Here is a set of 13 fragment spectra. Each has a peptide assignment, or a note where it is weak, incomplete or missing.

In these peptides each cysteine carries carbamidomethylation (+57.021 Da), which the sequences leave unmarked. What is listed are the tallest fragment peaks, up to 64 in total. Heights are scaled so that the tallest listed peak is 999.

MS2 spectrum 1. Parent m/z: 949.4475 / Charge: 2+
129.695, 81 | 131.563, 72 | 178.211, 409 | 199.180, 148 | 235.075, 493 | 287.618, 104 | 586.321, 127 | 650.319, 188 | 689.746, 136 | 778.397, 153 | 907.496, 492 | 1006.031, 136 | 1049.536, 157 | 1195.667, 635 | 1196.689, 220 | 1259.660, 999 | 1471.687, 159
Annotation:
mz,ion
650.319,y5
1049.536,y9
1259.660,y11
235.075,b2
586.321,y5-CH4SO
1195.667,y11-CH4SO
Possible sequences:
1. M(+15.99)SSTDTPLGTLQM(+15.99)LQDK, 90%
Molecular formula: C77H132N20O31S2
Residues the ladder does not order: M1-S2, S3-T6, P7-L8, G9-Q12, M13-K17

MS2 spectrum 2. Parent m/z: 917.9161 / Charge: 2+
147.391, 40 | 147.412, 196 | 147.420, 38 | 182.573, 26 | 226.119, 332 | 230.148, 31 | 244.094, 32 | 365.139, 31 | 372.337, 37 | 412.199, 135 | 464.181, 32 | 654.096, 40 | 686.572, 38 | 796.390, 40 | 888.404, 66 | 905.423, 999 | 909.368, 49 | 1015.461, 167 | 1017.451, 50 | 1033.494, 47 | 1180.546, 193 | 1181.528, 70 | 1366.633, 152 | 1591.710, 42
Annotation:
mz,ion
905.423,y8
1033.494,y9
1180.546,y10
1366.633,y11
1591.710,y13
244.094,b2
230.148,y2-H2O
888.404,y8-NH3
1015.461,y9-H2O
226.119,int PQ
412.199,int PQW
Possible sequences:
1. NEPQWFQPSEETNTK, 90%
Molecular formula: C80H115N21O29
Taxon: Trichoplusia ni
Residues the ladder does not order: N1-E2, P3-Q4, P8-K15

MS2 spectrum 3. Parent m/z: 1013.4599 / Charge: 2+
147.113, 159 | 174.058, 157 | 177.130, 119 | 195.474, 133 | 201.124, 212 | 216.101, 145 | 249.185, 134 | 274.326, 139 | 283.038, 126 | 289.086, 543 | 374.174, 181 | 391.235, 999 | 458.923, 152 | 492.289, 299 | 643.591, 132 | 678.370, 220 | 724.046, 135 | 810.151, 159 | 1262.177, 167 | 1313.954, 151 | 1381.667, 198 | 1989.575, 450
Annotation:
mz,ion
147.113,y1
391.235,y3
492.289,y4
678.370,y5
1381.667,y12
174.058,b1
289.086,b2
374.174,a3
Possible sequences:
1. (+42.01)-MDINEGTTTDDLWTPFK, 90%
Molecular formula: C89H132N20O32S
Taxon: Trichoplusia ni
Residues the ladder does not order: I3-E5, G6-L12, P15-F16

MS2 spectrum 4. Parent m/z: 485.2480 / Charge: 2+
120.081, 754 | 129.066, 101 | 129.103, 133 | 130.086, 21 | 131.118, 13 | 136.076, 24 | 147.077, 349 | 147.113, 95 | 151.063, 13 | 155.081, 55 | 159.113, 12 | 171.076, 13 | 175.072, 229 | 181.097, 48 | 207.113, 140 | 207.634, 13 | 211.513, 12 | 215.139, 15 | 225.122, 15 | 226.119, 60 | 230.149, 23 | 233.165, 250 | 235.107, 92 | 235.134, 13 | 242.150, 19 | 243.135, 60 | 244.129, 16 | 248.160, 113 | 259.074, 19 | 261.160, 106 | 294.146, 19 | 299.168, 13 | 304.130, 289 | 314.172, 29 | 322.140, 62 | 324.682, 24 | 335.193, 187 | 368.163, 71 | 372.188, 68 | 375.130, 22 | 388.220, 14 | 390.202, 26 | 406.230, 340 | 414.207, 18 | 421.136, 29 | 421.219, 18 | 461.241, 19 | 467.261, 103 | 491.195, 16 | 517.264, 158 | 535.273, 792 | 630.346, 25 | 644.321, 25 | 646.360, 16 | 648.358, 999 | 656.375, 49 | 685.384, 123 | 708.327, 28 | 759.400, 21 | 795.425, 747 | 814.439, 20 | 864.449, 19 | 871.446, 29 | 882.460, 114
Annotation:
mz,ion
147.113,y1
248.160,y2
335.193,y3
406.230,y4
535.273,y5
648.358,y6
324.682,y6++
795.425,y7
882.460,y8
175.072,b2
322.140,b3
129.103,y1-H2O
130.086,y1-NH3
230.149,y2-H2O
388.220,y4-H2O
517.264,y5-H2O
630.346,y6-H2O
864.449,y8-H2O
304.130,b3-H2O
147.077,a2
294.146,a3
207.113,int SF-CO
215.139,int LE-CO
225.122,int LE-H2O
233.165,int FL-CO
235.107,int SF
243.135,int LE
261.160,int FL
314.172,int LEA
390.202,int FLE
461.241,int FLEA
120.081,imm F
Possible sequences:
1. SSFLEASTK, 99%
Molecular formula: C42H68N10O16
Taxon: Trichoplusia ni
Residues the ladder does not order: none

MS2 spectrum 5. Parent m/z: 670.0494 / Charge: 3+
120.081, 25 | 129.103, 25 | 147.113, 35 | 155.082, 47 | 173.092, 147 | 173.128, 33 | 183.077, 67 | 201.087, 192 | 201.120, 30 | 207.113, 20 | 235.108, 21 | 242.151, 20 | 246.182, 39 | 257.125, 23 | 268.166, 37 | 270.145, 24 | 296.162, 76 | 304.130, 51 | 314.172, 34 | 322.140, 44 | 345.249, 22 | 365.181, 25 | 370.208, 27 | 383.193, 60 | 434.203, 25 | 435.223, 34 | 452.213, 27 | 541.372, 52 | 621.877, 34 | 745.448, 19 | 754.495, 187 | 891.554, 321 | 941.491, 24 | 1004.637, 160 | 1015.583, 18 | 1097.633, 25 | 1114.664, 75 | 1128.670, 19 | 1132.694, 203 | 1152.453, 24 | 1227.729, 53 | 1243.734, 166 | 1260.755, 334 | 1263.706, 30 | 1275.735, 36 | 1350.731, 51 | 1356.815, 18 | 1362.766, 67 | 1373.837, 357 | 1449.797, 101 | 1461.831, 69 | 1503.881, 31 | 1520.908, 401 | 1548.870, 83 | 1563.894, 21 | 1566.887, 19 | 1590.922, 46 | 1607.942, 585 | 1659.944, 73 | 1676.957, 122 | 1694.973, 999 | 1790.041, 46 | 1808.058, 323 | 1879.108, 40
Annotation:
mz,ion
147.113,y1
246.182,y2
345.249,y3
173.128,y3++
541.372,y5
754.495,y7
891.554,y8
1004.637,y9
1132.694,y10
1260.755,y11
1373.837,y12
1520.908,y13
1607.942,y14
1694.973,y15
1808.058,y16
1879.108,y17
201.087,b2
314.172,b3
129.103,y1-H2O
1243.734,y11-NH3
1356.815,y12-NH3
1503.881,y13-NH3
1590.922,y14-NH3
1676.957,y15-H2O
1790.041,y16-H2O
183.077,b2-H2O
296.162,b3-H2O
383.193,b4-H2O
173.092,a2
207.113,int SF-CO
235.108,int SF
242.151,int IQ
257.125,int QQ
304.130,int SSF-H2O
322.140,int SSF
370.208,int IQQ
435.223,int LSSF
120.081,imm F
Possible sequences:
1. EALSSFIQQIHGRPVVVK, 99%
Molecular formula: C91H150N26O25
Residues the ladder does not order: G12-R13, P14-V15

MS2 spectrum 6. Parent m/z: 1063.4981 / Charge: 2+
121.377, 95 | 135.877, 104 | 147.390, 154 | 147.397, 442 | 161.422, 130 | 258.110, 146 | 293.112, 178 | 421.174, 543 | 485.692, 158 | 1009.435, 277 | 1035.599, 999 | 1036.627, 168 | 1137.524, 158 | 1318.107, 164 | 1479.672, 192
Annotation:
mz,ion
1009.435,y9
1137.524,y10
1479.672,y13
293.112,b2
421.174,b3
Possible sequences:
1. YEQLLENVQSSNQEETSK, 90%
Molecular formula: C88H140N24O37
Residues the ladder does not order: Y1-E2, E6-V8, S10-K18

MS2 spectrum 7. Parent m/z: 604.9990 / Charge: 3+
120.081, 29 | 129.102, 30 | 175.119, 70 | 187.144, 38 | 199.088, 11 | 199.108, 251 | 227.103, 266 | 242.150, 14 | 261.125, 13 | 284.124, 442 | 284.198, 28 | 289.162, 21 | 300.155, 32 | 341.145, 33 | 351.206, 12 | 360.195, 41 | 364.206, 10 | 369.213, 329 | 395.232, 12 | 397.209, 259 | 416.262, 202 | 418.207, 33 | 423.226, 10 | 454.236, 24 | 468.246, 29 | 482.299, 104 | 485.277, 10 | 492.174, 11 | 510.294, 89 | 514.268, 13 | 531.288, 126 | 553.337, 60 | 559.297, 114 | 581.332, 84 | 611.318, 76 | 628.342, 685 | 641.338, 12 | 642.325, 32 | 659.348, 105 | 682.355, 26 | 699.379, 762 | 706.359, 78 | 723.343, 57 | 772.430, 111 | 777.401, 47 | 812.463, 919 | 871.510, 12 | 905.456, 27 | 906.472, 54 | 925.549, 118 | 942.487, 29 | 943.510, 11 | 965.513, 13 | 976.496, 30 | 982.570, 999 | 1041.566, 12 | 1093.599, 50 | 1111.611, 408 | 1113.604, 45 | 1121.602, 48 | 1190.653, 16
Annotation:
mz,ion
175.119,y1
289.162,y2
418.207,y3
531.288,y4
659.348,y5
772.430,y6
871.510,y7
485.277,b4
364.206,b6++
942.487,b8
1041.566,b9
514.268,y4-NH3
641.338,y5-H2O
642.325,y5-NH3
777.401,y13-H2O++
468.246,b4-NH3
581.332,b5-NH3
Possible sequences:
1. LKQDIESQVLQLENR, 90%
Molecular formula: C77H133N23O27
Taxon: Trichoplusia ni
Residues the ladder does not order: L1-D4, I5-E6, S7-Q8

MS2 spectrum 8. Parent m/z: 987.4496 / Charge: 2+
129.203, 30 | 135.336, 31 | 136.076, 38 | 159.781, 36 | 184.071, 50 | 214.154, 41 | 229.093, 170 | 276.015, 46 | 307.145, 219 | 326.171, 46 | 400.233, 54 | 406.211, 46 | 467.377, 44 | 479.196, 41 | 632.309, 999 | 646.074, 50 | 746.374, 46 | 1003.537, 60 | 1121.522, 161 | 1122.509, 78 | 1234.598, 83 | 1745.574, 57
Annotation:
mz,ion
307.145,y2
406.211,y3
632.309,y5
1121.522,y10
1234.598,y11
229.093,b2
479.196,b4
326.171,int EVP
136.076,imm Y
Possible sequences:
1. NNYSNFISSSEVPEVCK, 90%
Molecular formula: C84H128N22O31S
Taxon: Trichoplusia ni
Residues the ladder does not order: Y3-S4, N5-F6, S8-V12, P13-E14, C16-K17

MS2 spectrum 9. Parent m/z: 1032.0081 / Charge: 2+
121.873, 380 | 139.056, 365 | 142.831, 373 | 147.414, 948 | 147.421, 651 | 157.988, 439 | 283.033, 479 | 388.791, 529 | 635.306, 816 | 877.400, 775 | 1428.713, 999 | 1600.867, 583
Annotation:
mz,ion
877.400,y8
635.306,b6
1428.713,b15
Possible sequences:
1. GFTDITPNAVAVAGNPEDFK, 60%

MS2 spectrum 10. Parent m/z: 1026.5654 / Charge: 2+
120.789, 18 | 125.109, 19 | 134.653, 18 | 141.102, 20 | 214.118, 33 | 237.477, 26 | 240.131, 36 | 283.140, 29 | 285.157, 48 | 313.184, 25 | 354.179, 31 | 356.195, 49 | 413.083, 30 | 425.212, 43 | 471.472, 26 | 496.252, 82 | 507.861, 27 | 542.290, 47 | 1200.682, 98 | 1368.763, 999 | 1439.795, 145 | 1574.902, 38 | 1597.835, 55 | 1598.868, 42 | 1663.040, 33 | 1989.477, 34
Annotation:
mz,ion
496.252,y4
1200.682,y12
1368.763,y14
1439.795,y15
214.118,b3
285.157,b4
356.195,b5
542.290,b7
Possible sequences:
1. AAAAAVSAAPAPALAPLAATYGR, 90%
Molecular formula: C92H150N26O27
Taxon: Spodoptera frugiperda
Residues the ladder does not order: V6-S7, P10-A11, P12-A19, T20-R23

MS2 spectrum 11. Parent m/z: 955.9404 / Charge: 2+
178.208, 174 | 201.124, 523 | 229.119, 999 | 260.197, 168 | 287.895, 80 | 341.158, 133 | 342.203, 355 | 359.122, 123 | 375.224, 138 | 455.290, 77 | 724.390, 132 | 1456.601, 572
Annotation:
mz,ion
260.197,y2
375.224,y3
724.390,y6
1456.601,y12
229.119,b2
342.203,b3
455.290,b4
201.124,a2
Possible sequences:
1. DLLLDDDEEESYVDLK, 90%
Molecular formula: C82H127N17O35
Taxon: Trichoplusia ni
Residues the ladder does not order: D1-L2, D5-E10, S11-V13, L15-K16

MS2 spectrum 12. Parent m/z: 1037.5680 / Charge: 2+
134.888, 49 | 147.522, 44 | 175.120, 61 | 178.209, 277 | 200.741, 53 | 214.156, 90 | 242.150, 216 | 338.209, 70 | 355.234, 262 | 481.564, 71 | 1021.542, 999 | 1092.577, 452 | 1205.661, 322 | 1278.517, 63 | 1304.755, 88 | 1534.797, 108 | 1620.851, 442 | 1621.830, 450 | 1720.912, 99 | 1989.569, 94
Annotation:
mz,ion
175.120,y1
1021.542,y9
1092.577,y10
1205.661,y11
1304.755,y12
1620.851,y16
242.150,b2
355.234,b3
338.209,b3-NH3
214.156,a2
Possible sequences:
1. QLLVSGGDVLAPHEVAALER, 90%
Molecular formula: C91H152N26O29
Taxon: Trichoplusia ni
Residues the ladder does not order: Q1-L2, S5-D8, P12-E19

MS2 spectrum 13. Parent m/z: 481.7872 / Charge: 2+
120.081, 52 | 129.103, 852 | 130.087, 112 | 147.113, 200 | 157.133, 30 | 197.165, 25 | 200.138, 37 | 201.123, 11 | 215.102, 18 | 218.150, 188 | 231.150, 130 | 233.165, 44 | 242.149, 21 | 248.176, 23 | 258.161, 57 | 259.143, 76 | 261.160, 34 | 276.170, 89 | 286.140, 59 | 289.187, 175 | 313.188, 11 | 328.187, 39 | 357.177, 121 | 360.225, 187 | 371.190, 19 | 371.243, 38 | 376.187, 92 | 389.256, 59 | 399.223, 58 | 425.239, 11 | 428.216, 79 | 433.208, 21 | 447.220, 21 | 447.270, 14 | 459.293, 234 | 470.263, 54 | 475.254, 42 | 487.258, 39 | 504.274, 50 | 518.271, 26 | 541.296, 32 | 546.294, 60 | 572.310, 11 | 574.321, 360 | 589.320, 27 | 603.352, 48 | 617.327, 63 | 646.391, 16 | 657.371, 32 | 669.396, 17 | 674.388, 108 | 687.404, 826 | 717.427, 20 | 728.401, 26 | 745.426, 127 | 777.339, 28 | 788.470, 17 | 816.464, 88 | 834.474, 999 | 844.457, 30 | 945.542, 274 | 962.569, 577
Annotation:
mz,ion
147.113,y1
218.150,y2
289.187,y3
360.225,y4
459.293,y5
574.321,y6
687.404,y7
834.474,y8
276.170,b2
389.256,b3
603.352,b5
674.388,b6
745.426,b7
816.464,b8
129.103,y1-H2O
130.087,y1-NH3
200.138,y2-H2O
201.123,y2-NH3
669.396,y7-H2O
258.161,b2-H2O
259.143,b2-NH3
371.243,b3-H2O
487.258,b4-NH3
728.401,b7-NH3
248.176,a2
646.391,a6
717.427,a7
788.470,a8
962.569,precursor
215.102,int DV
233.165,int FI-CO
242.149,int VAA
261.160,int FI
286.140,int DVA
313.188,int VAAA
328.187,int IDV
357.177,int DVAA
376.187,int FID
399.223,int IDVA
475.254,int FIDV
120.081,imm F
Possible sequences:
1. KFIDVAAAK, 99%
Molecular formula: C45H75N11O12
Taxon: Trichoplusia ni
Residues the ladder does not order: none

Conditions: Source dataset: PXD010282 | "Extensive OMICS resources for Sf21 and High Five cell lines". The study covers Spodoptera frugiperda and Trichoplusia ni. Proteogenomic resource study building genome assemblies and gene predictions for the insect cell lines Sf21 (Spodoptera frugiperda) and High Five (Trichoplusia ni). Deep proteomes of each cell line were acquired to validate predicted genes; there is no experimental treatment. Protease used: trypsin. The software merged each recognised isotope cluster into one peak at charge 1.